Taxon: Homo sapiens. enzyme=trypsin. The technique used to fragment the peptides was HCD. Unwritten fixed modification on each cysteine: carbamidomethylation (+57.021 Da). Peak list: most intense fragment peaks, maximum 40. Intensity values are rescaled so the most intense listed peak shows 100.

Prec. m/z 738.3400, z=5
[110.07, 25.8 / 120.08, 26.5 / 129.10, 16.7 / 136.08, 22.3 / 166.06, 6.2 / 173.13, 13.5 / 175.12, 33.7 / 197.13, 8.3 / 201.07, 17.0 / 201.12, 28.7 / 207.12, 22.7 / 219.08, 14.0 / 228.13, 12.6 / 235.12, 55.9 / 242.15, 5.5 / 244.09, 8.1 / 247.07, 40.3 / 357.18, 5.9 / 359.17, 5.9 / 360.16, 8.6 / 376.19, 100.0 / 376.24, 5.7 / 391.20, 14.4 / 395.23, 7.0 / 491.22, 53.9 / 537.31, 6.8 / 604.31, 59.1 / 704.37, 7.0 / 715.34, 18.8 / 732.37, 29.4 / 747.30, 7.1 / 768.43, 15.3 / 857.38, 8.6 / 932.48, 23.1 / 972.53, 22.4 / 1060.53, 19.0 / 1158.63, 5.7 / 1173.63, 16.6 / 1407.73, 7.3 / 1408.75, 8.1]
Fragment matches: y1 175.12, y3 376.19, y4 491.22, y5 604.31, y6 732.37, y8 932.48, y9 1060.53, y10 1173.63, y12 1407.73, y12(2+) 704.37, y3-NH3 359.17, y6-NH3 715.34, LS-CO internal 173.13, VP internal 197.13, LS internal 201.12, PH-CO internal 207.12, PH internal 235.12, LQ internal 242.15, NE internal 244.09, NEI internal 357.18, imm(H) 110.07, imm(F) 120.08, imm(Y) 136.08, y12 iso1 1408.75
Putative IDs:
1) [Carbamyl]-MDLSGNEIEYM[Oxidation]EPHVFETVPHLQSLQLDSNR (confidence 0.55)
2) [Carbamyl]-M[Oxidation]DLSGNEIEYMEPHVFETVPHLQSLQLDSNR (confidence 0.30)
Same sequence; the site is what is uncertain.
Species: Homo sapiens; Measured neutral mass: 3686.664 Da